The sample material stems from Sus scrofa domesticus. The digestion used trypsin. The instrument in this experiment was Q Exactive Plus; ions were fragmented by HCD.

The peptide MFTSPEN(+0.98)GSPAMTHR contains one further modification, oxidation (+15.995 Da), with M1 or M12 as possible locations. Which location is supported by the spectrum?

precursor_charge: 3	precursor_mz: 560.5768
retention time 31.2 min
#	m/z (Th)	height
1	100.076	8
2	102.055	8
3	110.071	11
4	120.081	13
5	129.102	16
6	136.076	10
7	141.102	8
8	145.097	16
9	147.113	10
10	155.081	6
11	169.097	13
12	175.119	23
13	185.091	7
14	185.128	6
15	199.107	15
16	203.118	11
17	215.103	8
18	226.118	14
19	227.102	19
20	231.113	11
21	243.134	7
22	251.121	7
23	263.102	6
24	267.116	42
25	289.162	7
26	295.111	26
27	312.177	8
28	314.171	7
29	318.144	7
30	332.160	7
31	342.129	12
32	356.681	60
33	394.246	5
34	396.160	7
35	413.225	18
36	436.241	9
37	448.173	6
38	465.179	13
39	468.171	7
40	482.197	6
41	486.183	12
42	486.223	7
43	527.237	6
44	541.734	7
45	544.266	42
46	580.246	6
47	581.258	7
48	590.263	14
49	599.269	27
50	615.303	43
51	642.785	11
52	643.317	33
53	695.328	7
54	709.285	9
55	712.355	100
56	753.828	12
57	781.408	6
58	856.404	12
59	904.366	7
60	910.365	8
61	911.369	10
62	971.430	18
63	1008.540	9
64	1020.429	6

It is on M1, making the peptide M(+15.99)FTSPEN(+0.98)GSPAMTHR. ion(s): y6++ at 356.681, y5 at 615.303 and y6 at 712.355 | fits: M1 | does not fit: M12.

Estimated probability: 99%
Marked peaks: 712.355 [y6]; 356.681 [y6++]; 615.303 [y5]; 267.116 [a2]; 544.266 [y4]; 599.269 [y11++]; 295.111 [b2]; 175.119 [y1]; 227.102 [PE internal]; 413.225 [y3]; 971.430 [y9]; 199.107 [PE-CO internal]; 590.263 [y11-H2O++]; 169.097 [PA internal]; 465.179 [b4-H2O]; 120.081 [immonium F]; 856.404 [y8]; 342.129 [PEN(+0.98) internal]; 486.183 [PEN(+0.98)GS internal]; 110.071 [immonium H]; 231.113 [b2-CH4SO]; 642.785 [y12++]; 709.285 [b6]; 312.177 [y2]; 102.055 [immonium E]; 141.102 [PA-CO internal]; 695.328 [y6-NH3]; 486.223 [y9++]; 396.160 [b3]; 332.160 [b3-CH4SO]; 541.734 [y10-H2O++]; 904.366 [b9-CH4SO]; 185.091 [SP internal]; 527.237 [y4-NH3]; 580.246 [b5]